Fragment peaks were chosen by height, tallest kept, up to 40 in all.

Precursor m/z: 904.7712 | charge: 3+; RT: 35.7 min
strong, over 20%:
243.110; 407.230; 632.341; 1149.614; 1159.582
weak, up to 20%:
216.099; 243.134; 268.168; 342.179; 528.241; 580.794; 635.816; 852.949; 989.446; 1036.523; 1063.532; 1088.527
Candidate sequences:
* ATLETTSGNNVYSSQPSQSQPQPYK (tentative)
Neutral mass: 2711.292 Da
What each peak is:
ion	m/z
y3+	407.230
y5+	632.341
y10+	1159.582
b10+	989.446
b11+	1088.527
y11-NH3++	635.816
b3-H2O+	268.168
internal SQ	216.099
internal LE	243.134
internal PSQSQ	528.241

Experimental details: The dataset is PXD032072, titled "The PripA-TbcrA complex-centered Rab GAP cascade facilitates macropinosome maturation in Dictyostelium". The sample comes from Dictyostelium discoideum. Protease: trypsin. Instrument: Q Exactive (fragmentation by HCD).